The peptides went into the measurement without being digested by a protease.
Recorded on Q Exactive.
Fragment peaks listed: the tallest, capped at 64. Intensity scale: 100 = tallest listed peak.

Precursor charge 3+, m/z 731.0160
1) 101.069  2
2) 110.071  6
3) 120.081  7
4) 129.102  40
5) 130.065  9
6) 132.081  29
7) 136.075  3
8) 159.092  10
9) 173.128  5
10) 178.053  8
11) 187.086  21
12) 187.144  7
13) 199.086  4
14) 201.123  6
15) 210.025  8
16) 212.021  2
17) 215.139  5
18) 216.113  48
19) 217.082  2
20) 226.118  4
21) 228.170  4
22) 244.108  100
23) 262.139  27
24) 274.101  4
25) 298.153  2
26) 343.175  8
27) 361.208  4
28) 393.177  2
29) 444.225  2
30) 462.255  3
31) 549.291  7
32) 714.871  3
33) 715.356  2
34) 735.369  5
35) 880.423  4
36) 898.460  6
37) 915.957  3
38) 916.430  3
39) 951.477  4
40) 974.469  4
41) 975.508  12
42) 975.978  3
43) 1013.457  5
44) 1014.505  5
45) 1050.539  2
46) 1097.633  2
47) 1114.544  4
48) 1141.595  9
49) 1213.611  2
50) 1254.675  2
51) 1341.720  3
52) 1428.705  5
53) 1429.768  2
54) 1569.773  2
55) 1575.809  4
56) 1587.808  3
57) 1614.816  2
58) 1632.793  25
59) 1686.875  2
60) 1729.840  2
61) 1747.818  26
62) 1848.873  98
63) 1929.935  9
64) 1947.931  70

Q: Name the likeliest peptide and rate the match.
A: GWVTDGFSSLKDYWSTVKD
Reliability: 99%
Could also be: nothing close

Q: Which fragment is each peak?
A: 262.139 (y2), 361.208 (y3), 462.255 (y4), 549.291 (y5), 735.369 (y6), 1013.457 (y8), 1428.705 (y12), 1632.793 (y14), 1747.818 (y15), 1848.873 (y16), 1947.931 (y17), 974.469 (y17 2+), 244.108 (b2), 343.175 (b3), 444.225 (b4), 880.423 (y7-H2O), 916.430 (y16-NH3 2+), 216.113 (a2), 173.128 (internal VT-CO), 201.123 (internal VT), 217.082 (internal TD), 228.170 (internal VK), 274.101 (internal TDG), 120.081 (imm(F)), 136.075 (imm(Y)), 159.092 (imm(W))

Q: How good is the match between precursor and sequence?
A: m/z (calc) = 731.0163; error = -0.4 ppm.

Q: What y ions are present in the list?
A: y2, y3, y4, y5, y6, y8, y12, y14, y15, y16 and y17.